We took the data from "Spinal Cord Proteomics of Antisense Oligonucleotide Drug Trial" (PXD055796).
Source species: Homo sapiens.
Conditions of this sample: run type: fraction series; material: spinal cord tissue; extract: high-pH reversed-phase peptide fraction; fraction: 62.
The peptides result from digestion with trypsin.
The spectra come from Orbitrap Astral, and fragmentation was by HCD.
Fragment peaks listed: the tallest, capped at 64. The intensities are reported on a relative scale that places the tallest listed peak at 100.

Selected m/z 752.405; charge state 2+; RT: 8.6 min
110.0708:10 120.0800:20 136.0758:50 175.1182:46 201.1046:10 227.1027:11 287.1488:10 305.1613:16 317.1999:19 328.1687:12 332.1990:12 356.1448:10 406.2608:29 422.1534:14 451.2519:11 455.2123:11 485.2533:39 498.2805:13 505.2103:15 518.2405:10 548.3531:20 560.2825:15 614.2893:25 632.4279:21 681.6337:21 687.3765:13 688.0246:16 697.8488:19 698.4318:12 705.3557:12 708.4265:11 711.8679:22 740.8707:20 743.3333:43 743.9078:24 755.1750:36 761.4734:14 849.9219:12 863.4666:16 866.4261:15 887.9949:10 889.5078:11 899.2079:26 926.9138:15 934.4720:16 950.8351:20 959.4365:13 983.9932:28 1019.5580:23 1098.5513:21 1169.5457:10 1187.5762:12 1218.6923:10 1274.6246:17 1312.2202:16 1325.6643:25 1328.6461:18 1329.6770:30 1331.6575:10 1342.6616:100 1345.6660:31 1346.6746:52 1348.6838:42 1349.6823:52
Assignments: 175.1182 -> y1, 485.2533 -> y3, 614.2893 -> y4, 743.3333 -> y5, 1098.5513 -> y8, 406.2608 -> b1, 632.4279 -> b3, 761.4734 -> b4, 1019.5580 -> b6, 1329.6770 -> b8, 305.1613 -> y2-NH3, 422.1534 -> internal EEY, 120.0800 -> imm. F, 136.0758 -> imm. Y
Suggested sequence: [TMTpro]-TLLEEEYFR, high, 99%
PTMs: a TMTpro tag on the N-terminus
Monoisotopic mass: 1502.7941 Da
Explained intensity: 29%
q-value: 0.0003
Protein: DNA mismatch repair protein Msh6 (MSH6, P52701)
Observed mass: 1502.795 Da
Order not shown by the fragments: Y7-F8